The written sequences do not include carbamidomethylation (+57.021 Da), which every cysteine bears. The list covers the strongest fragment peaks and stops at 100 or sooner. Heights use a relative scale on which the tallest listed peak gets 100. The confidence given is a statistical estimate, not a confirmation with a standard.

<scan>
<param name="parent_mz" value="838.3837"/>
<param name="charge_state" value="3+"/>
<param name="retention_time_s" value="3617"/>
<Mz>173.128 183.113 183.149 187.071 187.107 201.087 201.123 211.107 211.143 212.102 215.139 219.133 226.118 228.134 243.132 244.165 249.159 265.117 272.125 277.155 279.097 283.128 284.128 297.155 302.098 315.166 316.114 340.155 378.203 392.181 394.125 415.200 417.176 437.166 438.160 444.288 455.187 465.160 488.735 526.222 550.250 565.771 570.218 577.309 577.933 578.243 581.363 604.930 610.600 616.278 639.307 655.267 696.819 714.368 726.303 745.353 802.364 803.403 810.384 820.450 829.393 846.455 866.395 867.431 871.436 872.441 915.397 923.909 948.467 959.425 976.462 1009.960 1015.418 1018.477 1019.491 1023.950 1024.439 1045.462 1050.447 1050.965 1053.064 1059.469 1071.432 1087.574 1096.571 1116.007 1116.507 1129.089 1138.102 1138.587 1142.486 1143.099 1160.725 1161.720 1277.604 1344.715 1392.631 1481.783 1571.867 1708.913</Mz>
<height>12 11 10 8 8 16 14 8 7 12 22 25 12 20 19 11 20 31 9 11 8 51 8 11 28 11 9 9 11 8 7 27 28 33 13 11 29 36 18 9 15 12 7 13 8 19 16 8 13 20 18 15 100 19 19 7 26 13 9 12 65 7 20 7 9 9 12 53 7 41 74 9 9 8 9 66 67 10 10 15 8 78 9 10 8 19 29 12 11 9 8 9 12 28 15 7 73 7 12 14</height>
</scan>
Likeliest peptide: YRGSIHDFPGFDPNQDAEALYT (confidence 0.99)
Molecular formula: C113H157N29O37
Error: -0.1 ppm
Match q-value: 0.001
From protein: Annexin A6 (ANXA6, P08133)
Protein positions: 10-31
Organism: Homo sapiens
Observed mass: 2512.129 Da
Peptide ends: one end was not made by the enzyme
Order taken from the database: Y1-I5, P9-G10, P13-N14, Y21-T22
Fragment ions:
internal SI-CO	173.128
internal SI-H2O	183.113
internal DA	187.071
internal AE	201.087
internal SI	201.123
internal PN	212.102
internal LY-CO	249.159
y2-H2O	265.117
internal AEA	272.125
internal LY	277.155
y2	283.128
internal DAE	316.114
y3-H2O	378.203
b7++	415.200
internal DFPG	417.176
internal DPNQ	455.187
b8++	488.735
internal PNQDA	526.222
b10++	565.771
b5	577.309
b11++	639.307
internal PNQDAE	655.267
b12++	696.819
b6	714.368
b14++	802.364
b7	829.393
b15++	866.395
b16-NH3++	915.397
b16++	923.909
a8	948.467
b17++	959.425
b8	976.462
b18++	1023.950
b19++	1059.469
b20++	1116.007
b20++ isotope	1116.507
b11	1277.604
b12	1392.631

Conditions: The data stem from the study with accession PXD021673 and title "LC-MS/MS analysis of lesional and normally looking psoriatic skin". The sample was sourced from Homo sapiens. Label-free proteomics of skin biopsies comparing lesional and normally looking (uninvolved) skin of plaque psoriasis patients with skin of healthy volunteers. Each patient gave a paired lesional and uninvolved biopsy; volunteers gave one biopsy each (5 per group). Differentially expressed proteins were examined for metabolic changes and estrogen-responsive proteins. Sample details: material: healthy skin; clinical group: healthy volunteer. The proteins underwent trypsin digestion. Spectra from Q Exactive, fragmentation method HCD.